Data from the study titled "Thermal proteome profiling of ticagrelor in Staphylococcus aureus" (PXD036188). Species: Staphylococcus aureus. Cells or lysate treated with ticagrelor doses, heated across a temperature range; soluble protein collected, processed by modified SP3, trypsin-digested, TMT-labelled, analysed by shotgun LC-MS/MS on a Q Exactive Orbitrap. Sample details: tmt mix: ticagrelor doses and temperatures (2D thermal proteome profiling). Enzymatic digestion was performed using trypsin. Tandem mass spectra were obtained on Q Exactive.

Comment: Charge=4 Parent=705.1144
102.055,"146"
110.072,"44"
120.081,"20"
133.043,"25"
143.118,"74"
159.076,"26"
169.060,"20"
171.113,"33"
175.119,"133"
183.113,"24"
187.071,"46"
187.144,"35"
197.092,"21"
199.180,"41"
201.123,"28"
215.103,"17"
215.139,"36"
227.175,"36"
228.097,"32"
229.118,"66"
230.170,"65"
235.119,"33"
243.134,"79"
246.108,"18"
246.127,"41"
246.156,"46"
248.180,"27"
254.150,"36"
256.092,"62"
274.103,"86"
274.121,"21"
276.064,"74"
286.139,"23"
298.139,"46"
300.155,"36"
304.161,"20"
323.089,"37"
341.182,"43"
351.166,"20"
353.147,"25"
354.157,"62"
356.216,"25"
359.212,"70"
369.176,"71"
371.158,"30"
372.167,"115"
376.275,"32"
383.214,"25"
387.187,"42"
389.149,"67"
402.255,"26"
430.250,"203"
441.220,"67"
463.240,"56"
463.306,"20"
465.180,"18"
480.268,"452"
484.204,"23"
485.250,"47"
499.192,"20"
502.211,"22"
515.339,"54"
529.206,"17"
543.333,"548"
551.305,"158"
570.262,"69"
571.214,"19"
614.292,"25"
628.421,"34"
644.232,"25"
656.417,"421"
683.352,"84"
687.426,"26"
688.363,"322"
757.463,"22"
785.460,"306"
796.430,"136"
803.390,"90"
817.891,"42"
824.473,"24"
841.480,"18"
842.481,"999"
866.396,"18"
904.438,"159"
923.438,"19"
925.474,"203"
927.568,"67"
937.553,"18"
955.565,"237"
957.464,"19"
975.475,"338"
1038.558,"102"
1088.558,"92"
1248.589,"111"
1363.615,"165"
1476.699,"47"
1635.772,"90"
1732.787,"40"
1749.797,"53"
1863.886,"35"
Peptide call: [TMT6plex]-EALLEGLLDGTIDC[Carbamidomethyl]IATDHAPHAR
P(correct): 99%
Competing matches: none found
Mods: a TMT 6/10/11-plex tag on the N-terminus and carbamidomethylation on C14 | Theoretical neutral mass: 2816.4330 Da | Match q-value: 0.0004 | Precursor neutral mass: 2816.428 Da
Labelled peaks: 175.12 -> y1; 246.16 -> y2; 383.21 -> y3; 480.27 -> y4; 551.31 -> y5; 688.36 -> y6; 803.39 -> y7; 904.44 -> y8; 975.48 -> y9; 1088.56 -> y10; 1248.59 -> y11; 1363.62 -> y12; 1476.70 -> y13; 817.89 -> y15^2; 1749.80 -> y16; 359.21 -> b1; 430.25 -> b2; 543.33 -> b3; 656.42 -> b4; 785.46 -> b5; 842.48 -> b6; 955.57 -> b7; 463.24 -> y4-NH3; 957.46 -> y9-H2O; 866.40 -> y16-H2O^2; 923.44 -> y17-NH3^2; 824.47 -> b6-H2O; 937.55 -> b7-H2O; 402.26 -> a2; 515.34 -> a3; 628.42 -> a4; 757.46 -> a5; 927.57 -> a7; 143.12 -> internal-GL-CO; 159.08 -> internal-GT; 169.06 -> internal-EG-H2O; 171.11 -> internal-GL; 187.07 -> internal-EG; 187.14 -> internal-TI-CO; 199.18 -> internal-LL-CO; 201.12 -> internal-LD-CO; 215.14 -> internal-TI; 227.18 -> internal-LL; 229.12 -> internal-LD; 235.12 -> internal-PH; 243.13 -> internal-LE; 246.13 -> internal-C[Carbamidomethyl]I-CO; 256.09 -> internal-DGT-H2O; 274.10 -> internal-DGT; 274.12 -> internal-C[Carbamidomethyl]I; 276.06 -> internal-DC[Carbamidomethyl]; 286.14 -> internal-LDG; 300.16 -> internal-LEG; 356.22 -> internal-LLE; 387.19 -> internal-LDGT; 389.15 -> internal-IDC[Carbamidomethyl]; 102.06 -> imm. E; 110.07 -> imm. H; 133.04 -> imm. C(cam); 230.17 -> whole tag